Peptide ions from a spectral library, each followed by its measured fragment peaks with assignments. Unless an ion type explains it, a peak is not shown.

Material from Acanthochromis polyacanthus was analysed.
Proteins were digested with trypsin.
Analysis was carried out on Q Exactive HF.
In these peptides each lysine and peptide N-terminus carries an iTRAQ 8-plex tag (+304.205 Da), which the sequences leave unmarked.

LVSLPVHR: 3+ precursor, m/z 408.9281
110.072 / 0.318 (imm(H));
112.087 / 0.024 (imm(R-NH3));
158.092 / 0.063 (y1-NH3);
169.097 / 0.045 (int(VS-H2O));
175.119 / 0.534 (y1);
187.108 / 0.044 (int(VS));
237.134 / 0.049 (int(VH));
254.653 / 0.066 (y4²⁺);
294.166 / 0.017 (y2-H2O);
295.150 / 0.135 (y2-NH3);
312.178 / 0.217 (y2);
334.187 / 0.043 (int(PVH));
390.299 / 0.111 (a1);
411.246 / 0.204 (y3);
418.294 / 0.898 (b1);
491.273 / 0.113 (y4-NH3);
508.299 / 1.000 (y4);
517.362 / 0.363 (b2);
576.402 / 0.022 (a3);
586.385 / 0.361 (b3-H2O);
604.395 / 0.200 (b3);
621.385 / 0.048 (y5);
708.415 / 0.195 (y6);
807.482 / 0.017 (y7)
Assignment confidence: 99%